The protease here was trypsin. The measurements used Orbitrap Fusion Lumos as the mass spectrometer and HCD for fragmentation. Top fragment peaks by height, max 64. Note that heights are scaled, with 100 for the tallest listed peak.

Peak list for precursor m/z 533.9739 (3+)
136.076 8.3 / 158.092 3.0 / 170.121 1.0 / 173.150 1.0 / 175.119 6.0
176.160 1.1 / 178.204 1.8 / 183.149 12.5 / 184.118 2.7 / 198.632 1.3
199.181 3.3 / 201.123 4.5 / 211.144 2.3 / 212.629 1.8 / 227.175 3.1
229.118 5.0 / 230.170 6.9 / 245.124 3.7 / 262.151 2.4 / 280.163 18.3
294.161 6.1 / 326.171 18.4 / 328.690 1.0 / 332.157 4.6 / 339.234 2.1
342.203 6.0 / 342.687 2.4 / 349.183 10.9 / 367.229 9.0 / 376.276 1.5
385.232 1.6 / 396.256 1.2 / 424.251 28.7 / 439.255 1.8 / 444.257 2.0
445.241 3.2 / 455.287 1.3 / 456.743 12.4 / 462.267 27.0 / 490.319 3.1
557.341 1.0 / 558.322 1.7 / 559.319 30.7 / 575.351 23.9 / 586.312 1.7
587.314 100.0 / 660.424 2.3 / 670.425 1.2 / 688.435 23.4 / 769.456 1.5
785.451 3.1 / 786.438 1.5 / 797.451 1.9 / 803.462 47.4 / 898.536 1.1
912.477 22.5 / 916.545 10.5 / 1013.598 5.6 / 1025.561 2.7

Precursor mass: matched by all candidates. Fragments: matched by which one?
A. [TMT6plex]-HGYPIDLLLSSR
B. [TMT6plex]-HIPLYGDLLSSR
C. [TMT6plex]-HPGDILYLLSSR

Answer: A

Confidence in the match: secure, 99%
Ions assigned:
b3	587.314
y7	803.462
a3	559.319
b2	424.251
y4	462.267
y5	575.351
y6	688.435
b6	912.477
internal-PID	326.171
internal-PI-CO	183.149
b6++	456.743
y3	349.183
y8	916.545
b1	367.229
Y immonium	136.076
intact tag	230.170
b3++	294.161
y1	175.119
internal-IDL	342.203
y9	1013.598
internal-ID	229.118
y3-NH3	332.157
internal-LS	201.123
y2-NH3	245.124
internal-LL-CO	199.181
y4-NH3	445.241
internal-LL	227.175
y7-H2O	785.451
y1-NH3	158.092
b7	1025.561
b1++	184.118
y2	262.151
b4++	342.687
internal-PI	211.144
a1	339.234
y4-H2O	444.257
b5	797.451
b2++	212.629
internal-PIDL	439.255
y5-NH3	558.322
a5	769.456
y7-NH3	786.438
internal-IDLL	455.287
y6-H2O	670.425
a2	396.256
y8-H2O	898.536
y5-H2O	557.341